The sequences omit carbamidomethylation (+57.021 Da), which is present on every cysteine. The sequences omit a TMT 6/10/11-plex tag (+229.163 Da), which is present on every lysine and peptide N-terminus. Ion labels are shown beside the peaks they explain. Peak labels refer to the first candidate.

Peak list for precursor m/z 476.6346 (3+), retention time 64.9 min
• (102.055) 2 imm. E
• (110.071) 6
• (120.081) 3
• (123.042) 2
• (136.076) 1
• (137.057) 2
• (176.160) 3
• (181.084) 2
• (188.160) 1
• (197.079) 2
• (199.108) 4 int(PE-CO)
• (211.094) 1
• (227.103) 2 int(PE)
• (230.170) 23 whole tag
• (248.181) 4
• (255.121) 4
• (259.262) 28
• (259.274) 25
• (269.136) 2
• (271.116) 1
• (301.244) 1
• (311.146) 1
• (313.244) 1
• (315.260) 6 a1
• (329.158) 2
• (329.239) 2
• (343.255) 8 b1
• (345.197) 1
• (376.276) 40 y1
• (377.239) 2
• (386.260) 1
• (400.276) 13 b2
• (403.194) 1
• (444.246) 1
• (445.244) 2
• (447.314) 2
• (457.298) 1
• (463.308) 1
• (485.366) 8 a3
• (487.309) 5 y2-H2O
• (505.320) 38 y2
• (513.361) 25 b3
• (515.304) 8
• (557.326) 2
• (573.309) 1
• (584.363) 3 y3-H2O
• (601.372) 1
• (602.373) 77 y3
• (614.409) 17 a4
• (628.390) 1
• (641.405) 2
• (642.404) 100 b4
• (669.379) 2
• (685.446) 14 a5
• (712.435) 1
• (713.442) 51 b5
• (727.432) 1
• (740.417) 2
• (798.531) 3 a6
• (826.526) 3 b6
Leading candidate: IGLEALPEK
Assignment confidence: 0.99
Calculated monoisotopic mass: 1426.8801 Da
Mass error: +1.3 ppm
Share of listed intensity explained: 77%
Cleavages seen: 8 of 8
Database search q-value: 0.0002
Protein's organism: Bacillus subtilis
Measured neutral mass: 1426.882 Da

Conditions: Taxon: Bacillus subtilis PY79. The sample: strain: PY79; material: mature spores; extract: high pH reversed-phase peptide fraction; fraction: 4. Protein cleavage by trypsin. Which instrument? Orbitrap Fusion.